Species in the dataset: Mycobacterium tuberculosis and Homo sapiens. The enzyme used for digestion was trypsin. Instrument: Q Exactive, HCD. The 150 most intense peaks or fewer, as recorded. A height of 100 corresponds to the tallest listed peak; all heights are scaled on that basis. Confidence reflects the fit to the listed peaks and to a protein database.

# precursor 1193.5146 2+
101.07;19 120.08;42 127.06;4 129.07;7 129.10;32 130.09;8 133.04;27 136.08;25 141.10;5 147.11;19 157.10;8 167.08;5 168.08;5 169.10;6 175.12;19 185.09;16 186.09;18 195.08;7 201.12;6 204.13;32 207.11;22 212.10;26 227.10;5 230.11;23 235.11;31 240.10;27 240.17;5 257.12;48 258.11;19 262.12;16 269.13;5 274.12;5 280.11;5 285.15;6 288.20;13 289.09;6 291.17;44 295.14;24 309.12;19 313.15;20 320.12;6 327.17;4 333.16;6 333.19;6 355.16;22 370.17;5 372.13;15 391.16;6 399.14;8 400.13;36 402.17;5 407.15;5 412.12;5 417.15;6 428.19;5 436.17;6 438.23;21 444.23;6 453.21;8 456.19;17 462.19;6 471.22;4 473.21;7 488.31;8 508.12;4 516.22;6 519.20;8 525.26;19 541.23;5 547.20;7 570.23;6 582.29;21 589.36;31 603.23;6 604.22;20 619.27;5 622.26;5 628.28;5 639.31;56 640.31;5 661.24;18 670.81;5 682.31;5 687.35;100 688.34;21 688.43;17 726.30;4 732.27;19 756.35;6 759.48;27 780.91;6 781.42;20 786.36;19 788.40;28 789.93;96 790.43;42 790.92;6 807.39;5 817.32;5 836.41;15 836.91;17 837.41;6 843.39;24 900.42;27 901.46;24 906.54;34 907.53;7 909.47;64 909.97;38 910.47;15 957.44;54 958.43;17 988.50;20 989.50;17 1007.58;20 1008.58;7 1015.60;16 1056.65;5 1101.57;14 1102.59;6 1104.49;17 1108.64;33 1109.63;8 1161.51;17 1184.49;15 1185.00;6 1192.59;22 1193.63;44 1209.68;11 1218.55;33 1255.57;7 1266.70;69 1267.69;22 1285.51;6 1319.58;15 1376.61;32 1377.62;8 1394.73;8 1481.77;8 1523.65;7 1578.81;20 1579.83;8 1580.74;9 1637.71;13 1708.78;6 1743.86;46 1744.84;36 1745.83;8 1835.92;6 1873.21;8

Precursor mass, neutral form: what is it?
The m/z less the proton mass (1.00728), all multiplied by 2, is 2385.015 Da.

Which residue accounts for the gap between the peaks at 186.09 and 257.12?
The peaks are 71.03 apart, matching alanine (A) with residue mass 71.04.

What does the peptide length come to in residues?
27 amino acid residues.

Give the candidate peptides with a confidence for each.
QGAC[+57.0215]FGGAGGFGTGGFGGGFGGSFSGK
Assignment confidence: firm
Next best: -

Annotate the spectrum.
101.07 = a(1), 120.08 = Imm-F, 129.10 = y(1)-18, 130.09 = y(1)-17, 133.04 = Imm-C(cam), 147.11 = y(1), 168.08 = b(2)-18, 186.09 = b(2), 204.13 = y(2), 240.10 = b(3)-17, 257.12 = b(3), 262.12 = internal FGG, 289.09 = internal GAC[+57.0215], 291.17 = y(3), 333.16 = internal FGGA, 399.14 = b(4)-18, 400.13 = b(4)-17, 417.15 = b(4), 438.23 = y(4), 525.26 = y(5), 547.20 = b(5)-17, 582.29 = y(6), 603.23 = b(6)-18, 604.22 = b(6)-17, 639.31 = y(7), 640.31 = y(7) iso1, 661.24 = b(7)-17, 732.27 = b(8)-17, 786.36 = y(8), 843.39 = y(9), 900.42 = y(10), 957.44 = y(11), 1104.49 = y(12), 1161.51 = y(13), 1184.49 = prec-18(2+), 1185.00 = prec-18(2+) iso1, 1218.55 = y(14), 1319.58 = y(15), 1376.61 = y(16), 1523.65 = y(17), 1580.74 = y(18), 1637.71 = y(19), 1708.78 = y(20)

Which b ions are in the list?
b2, b3 and b4.